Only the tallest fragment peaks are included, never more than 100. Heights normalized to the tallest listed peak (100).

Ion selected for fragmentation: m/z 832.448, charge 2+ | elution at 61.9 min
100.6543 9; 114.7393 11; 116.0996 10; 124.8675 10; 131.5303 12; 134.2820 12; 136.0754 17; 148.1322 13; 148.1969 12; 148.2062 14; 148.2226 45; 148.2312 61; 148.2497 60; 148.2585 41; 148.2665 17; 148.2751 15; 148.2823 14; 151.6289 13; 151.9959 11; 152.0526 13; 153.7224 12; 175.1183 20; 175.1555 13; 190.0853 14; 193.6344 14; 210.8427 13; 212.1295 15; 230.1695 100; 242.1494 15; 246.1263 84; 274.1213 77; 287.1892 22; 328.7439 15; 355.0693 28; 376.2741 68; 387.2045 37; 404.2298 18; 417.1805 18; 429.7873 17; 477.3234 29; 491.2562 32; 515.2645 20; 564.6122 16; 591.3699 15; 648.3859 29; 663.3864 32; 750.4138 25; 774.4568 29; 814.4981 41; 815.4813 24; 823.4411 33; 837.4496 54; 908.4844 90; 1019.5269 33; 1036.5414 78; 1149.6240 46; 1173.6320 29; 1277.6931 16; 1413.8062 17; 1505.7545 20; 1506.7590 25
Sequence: C[Carbamidomethyl]LLQIQASSGETK[TMT6plex] (confidence 99%)
Mods: carbamidomethylation on C1 and a TMT 6/10/11-plex tag on K13 | Formula: C67[13C]4H123N18[15N]O24S | Share of listed intensity explained: 48% | Bonds covered: 10 of 12 | Organism: Felis catus
What each peak is:
230.1695,cleaved tag
242.1494,internal LQ
246.1263,a2
274.1213,b2
376.2741,y1
387.2045,b3
477.3234,y2
515.2645,b4
663.3864,y4
750.4138,y5
823.4411,p-H2O^2+
837.4496,y6
908.4844,y7
1019.5269,y8-NH3
1036.5414,y8
1149.6240,y9
1277.6931,y10

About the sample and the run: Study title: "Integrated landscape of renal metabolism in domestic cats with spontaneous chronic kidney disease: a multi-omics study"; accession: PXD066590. Organism(s): Felis catus. Sample details: material: kidney cortex. Enzymatic digestion was performed using trypsin. Measurements were performed with Orbitrap Fusion Lumos as the instrument.